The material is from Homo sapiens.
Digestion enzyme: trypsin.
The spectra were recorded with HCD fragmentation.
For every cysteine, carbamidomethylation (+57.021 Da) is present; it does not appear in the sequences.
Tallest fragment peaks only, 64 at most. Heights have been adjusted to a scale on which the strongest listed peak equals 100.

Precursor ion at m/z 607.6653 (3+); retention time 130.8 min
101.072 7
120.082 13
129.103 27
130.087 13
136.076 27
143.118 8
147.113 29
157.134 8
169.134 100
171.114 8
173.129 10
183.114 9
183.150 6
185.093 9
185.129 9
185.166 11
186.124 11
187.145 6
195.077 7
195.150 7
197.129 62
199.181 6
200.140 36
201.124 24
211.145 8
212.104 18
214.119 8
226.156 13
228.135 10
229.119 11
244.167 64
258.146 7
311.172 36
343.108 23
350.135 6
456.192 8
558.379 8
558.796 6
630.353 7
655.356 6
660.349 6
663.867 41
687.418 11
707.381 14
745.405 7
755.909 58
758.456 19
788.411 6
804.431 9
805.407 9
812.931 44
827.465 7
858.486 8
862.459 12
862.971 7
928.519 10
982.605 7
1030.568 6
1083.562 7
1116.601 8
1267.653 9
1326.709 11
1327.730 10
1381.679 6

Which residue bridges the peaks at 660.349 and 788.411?
The spacing of 128.062 matches glutamine (Q), whose residue mass is 128.059.

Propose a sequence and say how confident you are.
1) PVNPSPLSQLQRMEPK (0.99)

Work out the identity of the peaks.
ion	m/z
Q immonium	101.072
y1-18	129.103
y1-17	130.087
y1	147.113
a2	169.134
LS-28 internal	173.129
LS-18 internal	183.114
PL-28 internal	183.150
PS internal	185.093
VN-28 internal	186.124
b2	197.129
LS internal	201.124
PL internal	211.145
NP internal	212.104
VN internal	214.119
y2-18	226.156
y2	244.167
b3	311.172
y9(2+)	558.796
y11-17(2+)	655.356
y5	660.349
y11(2+)	663.867
y12(2+)	707.381
y13(2+)	755.909
y6	788.411
y14(2+)	812.931
y15(2+)	862.459

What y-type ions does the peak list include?
y1, y2, y5, y6, y9, y11, y12, y13, y14 and y15.